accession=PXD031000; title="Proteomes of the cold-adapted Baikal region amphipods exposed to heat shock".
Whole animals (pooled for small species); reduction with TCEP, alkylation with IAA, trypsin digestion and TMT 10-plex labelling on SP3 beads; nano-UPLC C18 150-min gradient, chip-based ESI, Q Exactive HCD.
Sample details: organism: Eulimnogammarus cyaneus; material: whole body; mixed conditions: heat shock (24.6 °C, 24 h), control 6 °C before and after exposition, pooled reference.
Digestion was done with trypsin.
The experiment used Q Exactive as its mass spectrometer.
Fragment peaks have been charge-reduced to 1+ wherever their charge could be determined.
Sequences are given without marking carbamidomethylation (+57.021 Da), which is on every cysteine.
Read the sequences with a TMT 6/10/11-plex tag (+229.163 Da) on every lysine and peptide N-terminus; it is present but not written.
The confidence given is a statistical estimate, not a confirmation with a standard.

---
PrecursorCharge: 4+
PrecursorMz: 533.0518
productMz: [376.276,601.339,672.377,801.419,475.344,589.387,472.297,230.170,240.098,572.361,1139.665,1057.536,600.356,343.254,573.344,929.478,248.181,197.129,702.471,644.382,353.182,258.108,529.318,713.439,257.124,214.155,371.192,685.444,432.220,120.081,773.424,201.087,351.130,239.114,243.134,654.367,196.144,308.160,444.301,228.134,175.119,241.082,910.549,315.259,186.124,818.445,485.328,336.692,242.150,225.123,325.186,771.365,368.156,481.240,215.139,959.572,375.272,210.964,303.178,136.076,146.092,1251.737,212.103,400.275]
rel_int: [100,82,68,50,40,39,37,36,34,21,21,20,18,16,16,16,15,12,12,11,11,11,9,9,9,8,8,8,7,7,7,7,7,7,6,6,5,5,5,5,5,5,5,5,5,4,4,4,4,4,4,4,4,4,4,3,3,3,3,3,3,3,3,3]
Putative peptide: LEEAEQQIEQLNVK (high)
Modified residues: only the fixed ones | Formula: C87[13C]8H159N21[15N]2O31 | Theoretical neutral mass: 2128.1781 Da | Precursor mass error: -0.0 ppm | Cleavages seen: 12 of 13 | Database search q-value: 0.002 | Observed mass: 2128.178 Da
Peak assignments: {"y(1)": 376.276, "y(2)": 475.344, "y(3)": 589.387, "y(4)": 702.471, "y(6)": 959.572, "b(1)": 343.254, "b(2)": 472.297, "b(3)": 601.339, "b(4)": 672.377, "b(5)": 801.419, "b(6)": 929.478, "b(7)": 1057.536, "y(3)-NH3": 572.361, "y(4)-NH3": 685.444, "b(4)-H2O": 654.367, "a(1)": 315.259, "a(2)": 444.301, "a(3)": 573.344, "a(4)": 644.382, "a(5)": 773.424, "int. EA": 201.087, "int. QI-CO": 214.155, "int. IE-CO": 215.139, "int. IE-H2O": 225.123, "int. LN": 228.134, "int. EQ-H2O": 240.098, "int. QI": 242.150, "int. IE": 243.134, "int. QQ": 257.124, "int. EQ": 258.108, "int. QIE-H2O": 353.182, "int. QIE": 371.192, "whole tag": 230.170}